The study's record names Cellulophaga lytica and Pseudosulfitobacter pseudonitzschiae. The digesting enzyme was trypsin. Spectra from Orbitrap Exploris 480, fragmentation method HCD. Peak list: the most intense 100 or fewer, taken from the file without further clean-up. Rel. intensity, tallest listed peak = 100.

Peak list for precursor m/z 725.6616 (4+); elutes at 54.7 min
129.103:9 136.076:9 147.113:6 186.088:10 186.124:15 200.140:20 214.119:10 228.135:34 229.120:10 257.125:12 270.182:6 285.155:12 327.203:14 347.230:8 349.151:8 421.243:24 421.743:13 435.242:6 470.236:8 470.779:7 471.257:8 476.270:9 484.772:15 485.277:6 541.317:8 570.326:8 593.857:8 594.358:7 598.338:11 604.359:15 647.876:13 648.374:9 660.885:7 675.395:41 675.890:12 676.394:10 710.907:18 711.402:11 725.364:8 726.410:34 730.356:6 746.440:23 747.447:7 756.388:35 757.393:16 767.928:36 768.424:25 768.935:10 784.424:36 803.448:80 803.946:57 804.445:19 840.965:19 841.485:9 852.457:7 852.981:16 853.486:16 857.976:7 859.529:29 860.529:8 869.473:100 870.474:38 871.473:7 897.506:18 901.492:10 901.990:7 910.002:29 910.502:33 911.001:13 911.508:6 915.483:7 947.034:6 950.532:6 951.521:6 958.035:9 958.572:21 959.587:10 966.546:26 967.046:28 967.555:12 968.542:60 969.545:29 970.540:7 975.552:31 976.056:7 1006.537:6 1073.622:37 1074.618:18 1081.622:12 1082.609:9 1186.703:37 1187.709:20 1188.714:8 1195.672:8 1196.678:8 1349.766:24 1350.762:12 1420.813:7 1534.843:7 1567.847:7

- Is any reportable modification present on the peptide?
  No reportable modification.

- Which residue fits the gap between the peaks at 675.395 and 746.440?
  A difference of 71.045 is observed; it matches alanine (A), residue mass 71.037.

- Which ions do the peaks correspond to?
  y1 +K at 147.113; y3 +SL at 347.230; y4 +E at 476.270; y5 +K at 604.359; y6 +A at 675.395; y7 +A at 746.440; y8 +L at 859.529; y10 +DV at 1073.622; y11 +L at 1186.703; y11++ at 593.857; y12 +Y at 1349.766; y13 +A at 1420.813; y13++ at 710.907; y14 +N at 1534.843; y14++ at 767.928; y15++ +A at 803.448; y16++ +V at 852.981; y17++ +N at 910.002; y18++ +L at 966.546; b2 +LD at 229.120; b7 at 756.388; b8 +I at 869.473; b8++ at 435.242; b9 +V at 968.542; b9++ at 484.772; b10 +L at 1081.622; b10++ at 541.317; b11 +N at 1195.672; b11++ at 598.338; b12++ +V at 647.876; y1-H2O at 129.103; y17-NH3++ at 901.492; y18-NH3++ at 958.035; b8-NH3 at 852.457; b9-H2O at 950.532; b9-NH3 at 951.521; int. AN at 186.088; int. NV-CO at 186.124; int. AK at 200.140; int. NV at 214.119; int. NI at 228.135; int. ANA at 257.125; int. NVA at 285.155; int. NIV at 327.203; int. NAY at 349.151; int. IKDN at 471.257; Y immonium at 136.076; b9++ M+1 at 485.277; y11++ M+1 at 594.358; b12++ M+1 at 648.374; y6 M+1 at 676.394; y13++ M+1 at 711.402; y7 M+1 at 747.447; b7 M+1 at 757.393; y14++ M+1 at 768.424; y15++ M+1 at 803.946; y15++ M+2 at 804.445; y16++ M+1 at 853.486; y8 M+1 at 860.529; b8 M+1 at 870.474; b8 M+2 at 871.473; y17-NH3++ M+1 at 901.990; y17++ M+1 at 910.502; y17++ M+2 at 911.001; y17++ M+3 at 911.508; y18++ M+1 at 967.046; y18++ M+2 at 967.555; b9 M+1 at 969.545; b9 M+2 at 970.540; y10 M+1 at 1074.618; y11 M+1 at 1187.709; y11 M+2 at 1188.714; b11 M+1 at 1196.678; y12 M+1 at 1350.762

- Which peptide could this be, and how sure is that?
  1. LDGIKDNIVLNVANAYLDVLAAKESLK: near certain

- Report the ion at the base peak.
  Peak m/z 869.473 -> b8: the first 8 residues (LDGIKDNI), charge 1+.

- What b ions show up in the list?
  b2, b7, b8, b9, b10, b11 and b12.

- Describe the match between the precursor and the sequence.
  Calculated m/z 725.6589 implies an error of +3.7 ppm.